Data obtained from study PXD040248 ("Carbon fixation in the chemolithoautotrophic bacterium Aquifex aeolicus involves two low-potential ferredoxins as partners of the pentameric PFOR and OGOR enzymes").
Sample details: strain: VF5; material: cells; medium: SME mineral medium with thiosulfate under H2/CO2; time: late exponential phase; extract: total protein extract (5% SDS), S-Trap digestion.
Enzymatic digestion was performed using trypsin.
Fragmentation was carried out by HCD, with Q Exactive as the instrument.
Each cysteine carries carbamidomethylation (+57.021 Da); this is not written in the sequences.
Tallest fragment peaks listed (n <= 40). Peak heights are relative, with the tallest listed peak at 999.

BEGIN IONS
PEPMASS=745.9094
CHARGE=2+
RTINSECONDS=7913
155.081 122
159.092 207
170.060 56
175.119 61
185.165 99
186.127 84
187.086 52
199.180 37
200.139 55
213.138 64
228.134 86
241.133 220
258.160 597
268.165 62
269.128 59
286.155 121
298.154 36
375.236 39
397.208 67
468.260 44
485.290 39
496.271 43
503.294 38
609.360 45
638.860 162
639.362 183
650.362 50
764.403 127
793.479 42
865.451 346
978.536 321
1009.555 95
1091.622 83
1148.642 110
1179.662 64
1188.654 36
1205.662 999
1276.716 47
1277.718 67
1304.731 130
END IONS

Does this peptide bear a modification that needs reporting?
No.

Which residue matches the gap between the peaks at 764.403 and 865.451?
The observed gap, 101.048, agrees with the residue mass of threonine (T), 101.048.

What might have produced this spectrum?
WVGGLLTNFQTVR, probability 0.99

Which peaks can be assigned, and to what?
159.09 Imm-W, 175.12 y1, 228.13 int. GGL, 258.16 a2, 286.16 b2, 375.24 y3, 503.29 y4, 650.36 y5, 764.40 y6, 865.45 y7, 978.54 y8, 1091.62 y9, 1148.64 y10, 1205.66 y11, 1304.73 y12
Likely interfering peptide: LVPGLSEAILVSYK, charge 2, m/z 744.94; its peaks: 397.21 y3, 609.36 y5, 793.48 y7, 1009.56 y9, 1179.66 y11, 1276.72 y12